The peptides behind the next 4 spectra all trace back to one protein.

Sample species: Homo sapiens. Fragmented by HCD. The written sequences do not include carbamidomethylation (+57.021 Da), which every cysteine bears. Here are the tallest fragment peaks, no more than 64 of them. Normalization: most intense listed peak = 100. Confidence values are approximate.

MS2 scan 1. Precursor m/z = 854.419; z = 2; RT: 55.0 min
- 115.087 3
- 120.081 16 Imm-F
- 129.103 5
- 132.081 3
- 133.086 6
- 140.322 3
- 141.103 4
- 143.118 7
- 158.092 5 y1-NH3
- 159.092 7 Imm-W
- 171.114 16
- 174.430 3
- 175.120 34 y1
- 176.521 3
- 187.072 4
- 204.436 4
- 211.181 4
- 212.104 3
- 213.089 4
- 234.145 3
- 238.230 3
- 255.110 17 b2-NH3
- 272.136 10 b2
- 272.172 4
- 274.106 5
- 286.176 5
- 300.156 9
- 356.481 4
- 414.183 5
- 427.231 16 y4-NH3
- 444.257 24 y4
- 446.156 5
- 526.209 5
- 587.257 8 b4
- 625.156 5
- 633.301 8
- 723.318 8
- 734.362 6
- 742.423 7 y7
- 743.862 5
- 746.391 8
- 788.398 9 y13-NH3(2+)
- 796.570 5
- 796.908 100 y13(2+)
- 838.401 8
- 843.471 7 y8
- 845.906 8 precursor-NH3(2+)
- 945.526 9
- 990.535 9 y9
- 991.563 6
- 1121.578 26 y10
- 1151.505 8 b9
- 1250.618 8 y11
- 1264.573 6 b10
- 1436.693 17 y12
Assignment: DRWEMFTGQLPATR [99%]

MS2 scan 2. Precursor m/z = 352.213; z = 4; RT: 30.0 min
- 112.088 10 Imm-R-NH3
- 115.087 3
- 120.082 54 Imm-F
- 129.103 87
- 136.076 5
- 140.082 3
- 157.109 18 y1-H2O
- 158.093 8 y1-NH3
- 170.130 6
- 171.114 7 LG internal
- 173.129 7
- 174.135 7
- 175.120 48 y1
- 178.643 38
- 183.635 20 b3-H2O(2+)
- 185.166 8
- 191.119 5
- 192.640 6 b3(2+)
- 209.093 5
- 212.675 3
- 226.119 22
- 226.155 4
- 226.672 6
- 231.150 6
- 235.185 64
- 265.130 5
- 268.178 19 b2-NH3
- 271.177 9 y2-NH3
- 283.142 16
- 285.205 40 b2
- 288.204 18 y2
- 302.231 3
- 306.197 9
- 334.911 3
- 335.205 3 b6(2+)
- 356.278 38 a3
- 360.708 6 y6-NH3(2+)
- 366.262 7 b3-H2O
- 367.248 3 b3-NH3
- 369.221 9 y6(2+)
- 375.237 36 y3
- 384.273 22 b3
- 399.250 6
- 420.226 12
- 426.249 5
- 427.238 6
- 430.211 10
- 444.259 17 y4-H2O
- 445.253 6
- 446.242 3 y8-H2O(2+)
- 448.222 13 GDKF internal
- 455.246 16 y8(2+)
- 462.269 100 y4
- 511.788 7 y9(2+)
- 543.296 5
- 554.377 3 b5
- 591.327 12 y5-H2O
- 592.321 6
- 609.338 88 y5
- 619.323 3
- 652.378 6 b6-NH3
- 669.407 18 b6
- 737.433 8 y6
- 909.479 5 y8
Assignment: RKVLGDKFSSLR [99%]

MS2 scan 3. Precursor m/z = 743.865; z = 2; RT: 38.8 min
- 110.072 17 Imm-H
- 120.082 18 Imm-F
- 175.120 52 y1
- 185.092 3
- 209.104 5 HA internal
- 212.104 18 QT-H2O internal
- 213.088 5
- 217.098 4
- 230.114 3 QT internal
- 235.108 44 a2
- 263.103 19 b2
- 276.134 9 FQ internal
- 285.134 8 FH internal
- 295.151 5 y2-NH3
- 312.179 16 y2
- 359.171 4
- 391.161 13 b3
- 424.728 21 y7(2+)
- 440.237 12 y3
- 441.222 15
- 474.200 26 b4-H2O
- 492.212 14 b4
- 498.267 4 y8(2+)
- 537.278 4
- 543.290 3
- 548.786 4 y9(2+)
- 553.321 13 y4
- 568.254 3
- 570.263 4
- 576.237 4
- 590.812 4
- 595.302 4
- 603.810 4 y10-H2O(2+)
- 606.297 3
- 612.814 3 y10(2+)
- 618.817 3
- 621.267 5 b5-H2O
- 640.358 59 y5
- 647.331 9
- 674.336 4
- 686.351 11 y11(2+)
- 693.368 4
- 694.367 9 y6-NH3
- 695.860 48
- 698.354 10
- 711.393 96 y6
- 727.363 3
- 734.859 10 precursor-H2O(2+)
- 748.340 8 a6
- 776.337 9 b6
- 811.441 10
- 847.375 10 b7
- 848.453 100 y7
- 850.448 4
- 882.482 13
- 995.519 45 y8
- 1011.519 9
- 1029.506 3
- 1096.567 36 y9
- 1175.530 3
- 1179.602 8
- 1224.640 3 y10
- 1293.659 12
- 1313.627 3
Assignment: DFQTFHASLQHR [99%]

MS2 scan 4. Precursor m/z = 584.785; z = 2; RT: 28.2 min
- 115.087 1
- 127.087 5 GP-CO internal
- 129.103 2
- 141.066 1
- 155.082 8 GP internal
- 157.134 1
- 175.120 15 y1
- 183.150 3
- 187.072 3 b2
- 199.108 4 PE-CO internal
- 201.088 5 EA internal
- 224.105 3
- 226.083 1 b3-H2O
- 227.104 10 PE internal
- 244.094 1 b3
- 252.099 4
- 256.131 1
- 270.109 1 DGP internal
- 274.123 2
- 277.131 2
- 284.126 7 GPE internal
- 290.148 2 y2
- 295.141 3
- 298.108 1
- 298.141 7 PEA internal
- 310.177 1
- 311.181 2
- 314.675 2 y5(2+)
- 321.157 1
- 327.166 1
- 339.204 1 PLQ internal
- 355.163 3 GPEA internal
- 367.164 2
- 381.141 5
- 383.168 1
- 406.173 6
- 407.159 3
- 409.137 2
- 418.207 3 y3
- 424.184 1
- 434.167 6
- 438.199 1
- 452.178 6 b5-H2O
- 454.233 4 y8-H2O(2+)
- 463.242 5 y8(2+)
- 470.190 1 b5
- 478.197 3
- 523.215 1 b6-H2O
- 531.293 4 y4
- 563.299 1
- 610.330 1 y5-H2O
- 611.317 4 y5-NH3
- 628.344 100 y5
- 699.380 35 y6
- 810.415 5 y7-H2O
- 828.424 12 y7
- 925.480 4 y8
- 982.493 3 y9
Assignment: ADGPEAPLQDR [99%]

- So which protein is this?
  Archaemetzincin-1 (AMZ1, Q400G9).

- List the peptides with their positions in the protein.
  DFQTFHASLQHR (76-87), ADGPEAPLQDR (231-241), DRWEMFTGQLPATR (438-451), RKVLGDKFSSLR (464-475).

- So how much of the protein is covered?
  10% of the protein: 49 of 498 residues.